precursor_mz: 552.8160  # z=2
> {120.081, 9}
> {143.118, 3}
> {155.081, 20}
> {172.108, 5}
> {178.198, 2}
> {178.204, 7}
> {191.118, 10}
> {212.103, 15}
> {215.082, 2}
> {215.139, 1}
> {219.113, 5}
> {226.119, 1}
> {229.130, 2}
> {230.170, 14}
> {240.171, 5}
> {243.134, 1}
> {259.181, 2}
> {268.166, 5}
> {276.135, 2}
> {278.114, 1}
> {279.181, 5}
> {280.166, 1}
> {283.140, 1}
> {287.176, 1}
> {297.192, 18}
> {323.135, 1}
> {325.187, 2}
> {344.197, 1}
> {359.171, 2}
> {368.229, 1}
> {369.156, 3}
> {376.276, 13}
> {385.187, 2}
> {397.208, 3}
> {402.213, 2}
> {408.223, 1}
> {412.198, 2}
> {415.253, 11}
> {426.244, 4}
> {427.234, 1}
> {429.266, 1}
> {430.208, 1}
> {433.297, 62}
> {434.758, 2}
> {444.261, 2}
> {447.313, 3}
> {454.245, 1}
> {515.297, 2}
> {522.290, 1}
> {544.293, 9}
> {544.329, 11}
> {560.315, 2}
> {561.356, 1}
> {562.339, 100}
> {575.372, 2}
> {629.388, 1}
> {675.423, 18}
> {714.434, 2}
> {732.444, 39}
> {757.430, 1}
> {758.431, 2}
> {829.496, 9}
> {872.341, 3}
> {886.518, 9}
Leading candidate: AFGPGIEGK(+229.16)
How sure: 99%
Mods: a TMT 6/10/11-plex tag on K9
Formula: C48[13C]4H82N11[15N]O14
Monoisotopic mass: 1103.6178 Da
Error: -0.3 ppm
Matched intensity: 78%
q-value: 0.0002
Source protein: Filamin-B (Flnb, Q80X90)
Residues: 1233-1241
Order not shown by the fragments: A1-F2
Interpreted peaks: 120.081 -> F immonium | 155.081 -> int GP | 191.118 -> a2 | 212.103 -> int GPG | 215.139 -> int IE-CO | 219.113 -> b2 | 230.170 -> cleaved tag | 243.134 -> int IE | 268.166 -> int PGI | 276.135 -> b3 | 325.187 -> int GPGI | 359.171 -> int FGPG | 376.276 -> y1 | 397.208 -> int PGIE | 402.213 -> a5 | 412.198 -> b5-H2O | 415.253 -> y6^2 | 430.208 -> b5 | 433.297 -> y2 | 434.758 -> y7-H2O^2 | 544.329 -> y3-H2O | 562.339 -> y3 | 675.423 -> y4 | 714.434 -> y5-H2O | 732.444 -> y5 | 829.496 -> y6 | 886.518 -> y7

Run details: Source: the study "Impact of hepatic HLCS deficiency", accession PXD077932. Origin (species): Mus musculus. Sample details: run type: fraction series; material: liver; genotype: Hlcs floxed; time: 24 h fasted; tmt mix: eGFP-injected control and iCre-injected Hlcs liver knockout; fraction: 18. Proteins were proteolysed with trypsin. The instrument was Orbitrap Fusion Lumos, and the fragmentation method was HCD.